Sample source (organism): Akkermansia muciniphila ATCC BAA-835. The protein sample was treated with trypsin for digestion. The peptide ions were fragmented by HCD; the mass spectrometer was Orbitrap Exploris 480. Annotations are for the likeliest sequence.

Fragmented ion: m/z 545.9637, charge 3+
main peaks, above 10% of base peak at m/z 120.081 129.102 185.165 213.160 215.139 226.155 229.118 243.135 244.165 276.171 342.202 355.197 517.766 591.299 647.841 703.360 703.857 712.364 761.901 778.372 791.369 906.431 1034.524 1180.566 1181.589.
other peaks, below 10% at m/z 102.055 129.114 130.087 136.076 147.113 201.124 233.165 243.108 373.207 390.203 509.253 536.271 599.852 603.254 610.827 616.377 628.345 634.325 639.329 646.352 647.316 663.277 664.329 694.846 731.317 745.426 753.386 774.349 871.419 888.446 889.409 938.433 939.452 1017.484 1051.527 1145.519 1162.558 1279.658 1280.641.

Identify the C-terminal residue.
Lysine (K)

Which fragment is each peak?
a2 = 185.165, y2 = 244.165, y11^2+ = 712.364, y1-H2O = 129.102, b2 = 213.160, y7 = 906.431, y9^2+ = 591.299, y12^2+ = 761.901, y11-H2O^2+ 13C = 703.857, y11-H2O^2+ = 703.360, y8 = 1034.524, y10^2+ = 647.841, int. EL-CO = 215.139, y8^2+ = 517.766, y6 = 778.372, y9 = 1181.589, b3 = 342.202, int. FK = 276.171, Imm-F = 120.081, int. VE = 229.118, y2-H2O = 226.155, y3-H2O = 355.197, int. EL = 243.135, Imm-Y = 136.076, y7-NH3 = 889.409, y1 = 147.113, y4 = 536.271, int. VE-CO = 201.124, y8-NH3^2+ = 509.253, y3 = 373.207, y1-NH3 = 130.087, y5 = 664.329, Imm-E = 102.055, int. ELF = 390.203, int. QN = 243.108, y12-NH3^2+ = 753.386, y10-NH3^2+ = 639.329

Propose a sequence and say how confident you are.
1) IVELFKQNQYEPK, probability 0.99